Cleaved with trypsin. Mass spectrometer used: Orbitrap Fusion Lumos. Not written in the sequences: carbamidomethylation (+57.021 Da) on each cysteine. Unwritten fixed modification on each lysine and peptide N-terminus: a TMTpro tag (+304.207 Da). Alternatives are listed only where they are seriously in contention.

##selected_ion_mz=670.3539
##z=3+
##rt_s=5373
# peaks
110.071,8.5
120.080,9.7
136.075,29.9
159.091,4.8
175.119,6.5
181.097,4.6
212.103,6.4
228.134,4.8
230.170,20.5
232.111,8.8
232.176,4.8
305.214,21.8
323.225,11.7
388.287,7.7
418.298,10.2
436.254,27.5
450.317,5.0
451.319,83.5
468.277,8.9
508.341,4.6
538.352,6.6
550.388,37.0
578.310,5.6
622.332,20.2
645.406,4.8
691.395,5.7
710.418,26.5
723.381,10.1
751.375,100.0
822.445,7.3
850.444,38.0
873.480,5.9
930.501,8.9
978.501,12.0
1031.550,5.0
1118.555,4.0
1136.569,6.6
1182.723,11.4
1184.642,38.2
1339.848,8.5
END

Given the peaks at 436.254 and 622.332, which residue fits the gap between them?
The gap is 186.078, which matches tryptophan (W), residue mass 186.079.

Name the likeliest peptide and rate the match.
1. MWEVQTGYCVK, confident, 99%

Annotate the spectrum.
- imm(Y), 136.075
- imm(W), 159.091
- internal VQ, 228.134
- intact tag, 305.214
- b1, 436.254
- y1, 451.319
- y2, 550.388
- b2, 622.332
- y3, 710.418
- a3, 723.381
- b3, 751.375
- a4, 822.445
- b4, 850.444
- y4, 873.480
- y5, 930.501
- b5, 978.501
- y6, 1031.550
- b7-H2O, 1118.555
- b7, 1136.569

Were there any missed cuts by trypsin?
Zero.

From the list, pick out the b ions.
b1, b2, b3, b4, b5 and b7.

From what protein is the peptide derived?
Platelet-activating factor acetylhydrolase IB subunit beta (Pafah1b1, P63005), residues 218 to 228.